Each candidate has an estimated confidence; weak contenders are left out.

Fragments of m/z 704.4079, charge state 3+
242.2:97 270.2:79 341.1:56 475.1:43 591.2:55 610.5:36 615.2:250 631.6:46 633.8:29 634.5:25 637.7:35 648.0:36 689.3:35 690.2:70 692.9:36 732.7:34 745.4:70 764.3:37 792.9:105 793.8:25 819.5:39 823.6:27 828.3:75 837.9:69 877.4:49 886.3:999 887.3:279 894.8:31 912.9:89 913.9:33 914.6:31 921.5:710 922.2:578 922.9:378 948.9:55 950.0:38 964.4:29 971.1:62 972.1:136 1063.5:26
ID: [Carbamidomethyl]-IVAPGKGILAADESTGSIAKR
Assignment confidence: very likely
Modifications: carbamidomethylation on the N-terminus | Elemental formula: C91H159N27O30 | Monoisotopic mass: 2110.1746 Da | Backbone bonds with an ion: 6 of 20 | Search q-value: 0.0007
Fragment ions:
242.2 97 a2
270.2 79 b2
341.1 56 none
475.1 43 none
591.2 55 none
610.5 36 none
615.2 250 none
631.6 46 y6
633.8 29 none
634.5 25 none
637.7 35 none
648.0 36 none
689.3 35 none
690.2 70 none
692.9 36 none
732.7 34 none
745.4 70 none
764.3 37 none
792.9 105 none
793.8 25 none
819.5 39 y8
823.6 27 none
828.3 75 none
837.9 69 none
877.4 49 none
886.3 999 y18++
887.3 279 none
894.8 31 none
912.9 89 y19-H2O++ or y19-NH3++
913.9 33 none
914.6 31 none
921.5 710 y19++
922.2 578 none
922.9 378 none
948.9 55 none
950.0 38 none
964.4 29 none
971.1 62 y20++
972.1 136 none
1063.5 26 y10

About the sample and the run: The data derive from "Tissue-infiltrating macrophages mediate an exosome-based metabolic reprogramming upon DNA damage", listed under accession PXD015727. In terms of species, the sample is from Mus musculus. Conditions of this sample: run type: fraction series; material: bone marrow-derived macrophage conditioned medium; medium: serum-free medium; time: 24 hours culture; extract: SDS-PAGE gel slices, in-gel trypsin digest. Enzyme: trypsin. Instrument: LTQ Orbitrap. Fragment m/z values are accurate only to about 0.5.